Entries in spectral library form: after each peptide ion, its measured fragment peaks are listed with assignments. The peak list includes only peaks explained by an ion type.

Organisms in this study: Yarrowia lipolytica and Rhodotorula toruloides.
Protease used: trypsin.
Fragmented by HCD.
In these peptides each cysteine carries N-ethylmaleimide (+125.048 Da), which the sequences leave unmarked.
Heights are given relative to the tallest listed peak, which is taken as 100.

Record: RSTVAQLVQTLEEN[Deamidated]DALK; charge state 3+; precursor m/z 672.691
129.102 6 y1-H2O
130.086 12 y1-NH3
147.112 17 y1
187.143 9 TL-CO internal
215.138 10 TL internal
228.133 12 VQ internal
258.154 7 b5²⁺
322.179 13 b6²⁺
331.232 9 y3
378.720 38 b7²⁺
428.252 23 b8²⁺
444.257 11 b4
446.261 11 y4
515.294 21 b5
533.805 13 b10-H2O²⁺
542.806 21 b10²⁺
561.287 13 y5
572.276 16 y10-H2O²⁺
643.350 60 b6
655.348 8 b12-NH3²⁺
690.331 27 y6
756.434 100 b7
801.365 12 y7-H2O
819.371 52 y7
855.501 53 b8
932.457 27 y8
983.555 19 b9
1033.504 47 y9
1143.544 13 y10-H2O
1144.527 20 y10-NH3
1161.558 59 y10
Probability: 99%

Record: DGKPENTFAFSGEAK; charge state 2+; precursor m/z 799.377
120.080 2 immonium F
129.101 100 y1-H2O
130.085 3 y1-NH3
147.112 7 y1
200.139 2 y2-H2O
218.149 13 y2
283.139 28 b3-H2O
301.150 9 b3
341.144 6 PEN internal
347.192 1 y3
398.205 2 b4
404.213 5 y4
442.191 4 PENT internal
491.245 11 y5
527.242 3 b5
589.256 2 b11-NH3²⁺
638.312 9 y6
640.799 4 y12-NH3²⁺
641.294 4 b6
649.304 5 y12²⁺
660.301 2 PENTFA internal
709.351 9 y7
856.417 7 y8
957.472 4 y9
1053.500 1 y10-H2O
1071.509 5 y10
1107.512 1 b10
1200.546 2 y11
1279.606 2 y12-H2O
1280.593 7 y12-NH3
1297.605 30 y12
Probability: 99%

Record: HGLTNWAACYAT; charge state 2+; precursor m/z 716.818
110.071 8 immonium H
120.065 11 y1
136.075 90 immonium Y
173.092 24 y2-H2O
191.102 14 y2
195.089 5 b2
207.112 9 YA-CO internal
235.106 7 YA internal
272.107 4 AC-CO internal
300.102 7 AC internal
336.154 16 y3-H2O
364.132 17 CY-CO internal
390.694 30 b7²⁺
392.128 9 CY internal
426.213 20 b8²⁺
463.166 12 ACY internal
523.264 5 b5
540.242 15 b9²⁺
564.214 5 y4-H2O
635.251 5 y5-H2O
707.821 49 parent-H2O²⁺
709.347 22 b6
752.384 5 a7
780.384 35 b7
851.419 88 b8
1051.485 7 a9
1079.477 100 b9
1214.549 11 a10
1242.542 43 b10
1313.581 7 b11
Probability: 99%